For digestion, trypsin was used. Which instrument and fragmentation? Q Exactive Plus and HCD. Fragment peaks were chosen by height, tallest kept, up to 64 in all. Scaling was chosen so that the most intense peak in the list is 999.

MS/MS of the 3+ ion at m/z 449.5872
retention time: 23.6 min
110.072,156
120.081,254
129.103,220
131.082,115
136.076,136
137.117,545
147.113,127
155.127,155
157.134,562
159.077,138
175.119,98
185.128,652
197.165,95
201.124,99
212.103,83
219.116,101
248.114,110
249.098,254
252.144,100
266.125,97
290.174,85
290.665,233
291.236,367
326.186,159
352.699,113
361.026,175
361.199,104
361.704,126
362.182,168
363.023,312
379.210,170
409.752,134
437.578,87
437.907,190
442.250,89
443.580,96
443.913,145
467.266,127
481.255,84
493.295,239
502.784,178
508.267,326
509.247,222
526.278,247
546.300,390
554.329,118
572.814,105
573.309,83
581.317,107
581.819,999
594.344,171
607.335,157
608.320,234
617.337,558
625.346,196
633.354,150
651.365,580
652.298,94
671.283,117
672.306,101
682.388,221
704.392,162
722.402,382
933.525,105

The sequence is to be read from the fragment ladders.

The precursor at m/z 449.5872, charge 3+, has a neutral mass of 1345.740 Da.

y series (read from the C-terminus; start 19.018, water plus a proton):
y1 155.127: +136.109 = K(+8.01)
y2 291.236: +136.109 = K(+8.01)
y4 493.295: +202.059 = possibly A + M, or D + S
y5 594.344: +101.049 = T
y6 651.365: +57.021 = G
y7 722.402: +71.037 = A
Intact peptide (MH+) less the final y ion: 624.35 = a gap that this step does not resolve

In the b series, reading runs from the N-terminus and begins at a proton (1.007):
b2 266.125: +265.118 = possibly H + Q
b3 379.210: +113.085 = L/I
b4 526.278: +147.068 = F
b5 625.346: +99.068 = V

From these steps alone: <gap 265.118>LFVAGT<gap 202.059>K[+8.0142]K[+8.0142]. Any L could be I.

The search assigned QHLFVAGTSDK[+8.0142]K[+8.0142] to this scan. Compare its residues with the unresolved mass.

265.118 Da is QH, whose residues add up to 265.117.
202.059 Da is SD, whose residues add up to 202.059.
Total: 1345.732 Da calculated, 1345.740 Da from the precursor.

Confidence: secure, 99%
Identified fragments: 651.365 (y6), 137.117 (y1-18), 722.402 (y7), 291.236 (y2), 508.267 (b4-18), 120.081 (imm. F), 249.098 (b2-17), 526.278 (b4), 493.295 (y4), 608.320 (b5-17), 509.247 (b4-17), 625.346 (b5), 594.344 (y5), 379.210 (b3), 362.182 (b3-17), 704.392 (y7-18), 326.186 (y6(2+)), 607.335 (b5-18), 110.072 (imm. H), 155.127 (y1), 633.354 (y6-18), 443.913 (precursor-17(3+)), 159.077 (int(GT)), 361.704 (y7(2+)), 131.082 (int(GT-28)), 352.699 (y7-18(2+)), 248.114 (b2-18), 361.199 (b3-18), 252.144 (int(DK[+8.0142])), 266.125 (b2), 443.580 (precursor-18(3+))